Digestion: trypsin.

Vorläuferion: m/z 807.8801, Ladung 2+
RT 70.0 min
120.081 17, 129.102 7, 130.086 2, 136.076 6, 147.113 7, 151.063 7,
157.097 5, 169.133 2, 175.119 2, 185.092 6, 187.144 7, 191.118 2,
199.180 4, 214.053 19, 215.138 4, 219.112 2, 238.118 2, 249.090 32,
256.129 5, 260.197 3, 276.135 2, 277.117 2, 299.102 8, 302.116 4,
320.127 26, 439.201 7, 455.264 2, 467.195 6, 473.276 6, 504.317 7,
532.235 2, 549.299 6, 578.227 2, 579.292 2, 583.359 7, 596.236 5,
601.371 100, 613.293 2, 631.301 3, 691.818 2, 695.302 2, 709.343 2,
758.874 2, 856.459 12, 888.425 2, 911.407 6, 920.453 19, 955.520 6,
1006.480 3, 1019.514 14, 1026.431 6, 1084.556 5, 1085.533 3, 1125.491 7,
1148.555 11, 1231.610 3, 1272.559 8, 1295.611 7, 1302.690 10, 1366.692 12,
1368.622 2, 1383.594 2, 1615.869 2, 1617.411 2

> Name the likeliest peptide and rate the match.
TM(+15.99)AFEVGM(+15.99)DPPFLK (near certain)

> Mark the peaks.
immonium F = 120.081; y1-18 = 129.102; y1-17 = 130.086; y1 = 147.113; internal-VG = 157.097; b2-64 = 185.092; internal-AF-28 = 191.118; internal-AF = 219.112; b2 = 249.090; b3-64 = 256.129; y2 = 260.197; internal-FE = 277.117; b3-18 = 302.116; b3 = 320.127; a4 = 439.201; internal-PPFL = 455.264; b4 = 467.195; y4 = 504.317; b5-64 = 532.235; b5-18 = 578.227; b5 = 596.236; y5 = 601.371; b6 = 695.302; y8-64 = 856.459; y8 = 920.453; y9-64 = 955.520; y9 = 1019.514; y10 = 1148.555; y11 = 1295.611

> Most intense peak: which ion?
Ion y5 is the peak at m/z 601.371: the last 5 residues (PPFLK), charge 1+.

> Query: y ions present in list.
y1, y2, y4, y5, y8, y9, y10 and y11.

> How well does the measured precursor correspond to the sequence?
Error -0.8 ppm vs. calculated m/z 807.8808.

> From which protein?
Phosphoketolase (SMACR_06396, A0A8S8ZI62), residues 790 to 803.